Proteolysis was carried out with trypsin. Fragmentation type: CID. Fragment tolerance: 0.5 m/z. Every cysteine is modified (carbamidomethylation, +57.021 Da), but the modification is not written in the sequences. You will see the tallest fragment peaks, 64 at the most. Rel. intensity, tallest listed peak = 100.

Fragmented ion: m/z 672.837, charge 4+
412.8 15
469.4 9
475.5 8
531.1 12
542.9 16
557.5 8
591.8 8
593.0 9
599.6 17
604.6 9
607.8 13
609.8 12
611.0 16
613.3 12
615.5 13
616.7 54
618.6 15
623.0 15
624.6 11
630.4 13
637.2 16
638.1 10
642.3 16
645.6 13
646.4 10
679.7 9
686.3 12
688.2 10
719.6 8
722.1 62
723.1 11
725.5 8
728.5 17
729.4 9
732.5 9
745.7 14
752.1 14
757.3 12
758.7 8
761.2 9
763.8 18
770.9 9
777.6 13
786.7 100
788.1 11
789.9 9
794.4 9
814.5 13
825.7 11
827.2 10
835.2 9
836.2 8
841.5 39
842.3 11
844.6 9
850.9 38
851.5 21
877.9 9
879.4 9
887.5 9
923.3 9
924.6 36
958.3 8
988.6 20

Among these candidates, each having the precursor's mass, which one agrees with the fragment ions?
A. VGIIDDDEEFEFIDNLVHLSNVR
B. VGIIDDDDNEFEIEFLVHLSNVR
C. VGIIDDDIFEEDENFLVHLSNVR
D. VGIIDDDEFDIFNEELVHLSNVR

Answer: C
The b and y ions that match come to 9 for A, 10 for B, 16 for C and 8 for D.

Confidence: 0.99
Assigned peaks: y4 475.5, b6 613.3, y15 3+ 616.7, y12 2+ 722.1, y6 725.5, b7 728.5, b7 13C 729.4, y13 2+ 786.7, b8 841.5, b8 13C 842.3, y14 2+ 850.9, y15 2+ 924.6, b9 988.6